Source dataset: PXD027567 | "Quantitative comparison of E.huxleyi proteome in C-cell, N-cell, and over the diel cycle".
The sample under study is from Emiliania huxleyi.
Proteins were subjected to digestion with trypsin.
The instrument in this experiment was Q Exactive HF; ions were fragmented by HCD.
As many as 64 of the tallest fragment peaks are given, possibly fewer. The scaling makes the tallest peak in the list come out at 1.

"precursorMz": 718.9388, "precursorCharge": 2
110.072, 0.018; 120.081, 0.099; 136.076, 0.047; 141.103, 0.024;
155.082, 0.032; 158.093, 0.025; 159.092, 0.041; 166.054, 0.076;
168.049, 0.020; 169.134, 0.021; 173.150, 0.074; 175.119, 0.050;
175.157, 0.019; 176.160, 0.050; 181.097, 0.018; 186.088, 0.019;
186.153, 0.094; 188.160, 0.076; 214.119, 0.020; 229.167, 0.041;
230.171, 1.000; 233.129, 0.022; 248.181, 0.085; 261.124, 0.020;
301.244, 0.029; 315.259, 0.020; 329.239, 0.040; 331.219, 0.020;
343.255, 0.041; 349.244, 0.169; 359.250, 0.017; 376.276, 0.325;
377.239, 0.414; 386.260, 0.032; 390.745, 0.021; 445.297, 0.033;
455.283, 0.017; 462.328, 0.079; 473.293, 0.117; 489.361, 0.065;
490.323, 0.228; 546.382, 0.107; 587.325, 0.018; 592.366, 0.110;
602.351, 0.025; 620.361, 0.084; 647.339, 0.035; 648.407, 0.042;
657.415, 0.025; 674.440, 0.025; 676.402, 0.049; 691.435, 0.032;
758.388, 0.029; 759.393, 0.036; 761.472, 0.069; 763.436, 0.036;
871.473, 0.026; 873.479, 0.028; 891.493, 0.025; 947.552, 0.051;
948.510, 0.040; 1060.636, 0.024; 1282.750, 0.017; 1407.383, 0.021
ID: [+229.1629]-FLWSQGIK[+229.1629] - very strong
PTMs: a TMT 6/10/11-plex tag on the N-terminus and a TMT 6/10/11-plex tag on K8; Molecular formula: C64[13C]8H111N13[15N]2O15; Calculated mass: 1435.8593 Da; Error: +2.6 ppm; Backbone bonds with an ion: 7 of 7; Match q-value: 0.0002; Residues whose order the peaks leave open: none
Peak identities: 376.28 (y1) | 489.36 (y2) | 546.38 (y3) | 674.44 (y4) | 761.47 (y5) | 947.55 (y6) | 1060.64 (y7) | 377.24 (b1) | 490.32 (b2) | 676.40 (b3) | 763.44 (b4) | 891.49 (b5) | 948.51 (b6) | 359.25 (y1-NH3) | 657.42 (y4-NH3) | 873.48 (b5-H2O) | 349.24 (a1) | 462.33 (a2) | 648.41 (a3) | 158.09 (int QG-CO) | 186.09 (int QG) | 120.08 (imm. F) | 159.09 (imm. W) | 230.17 (whole tag)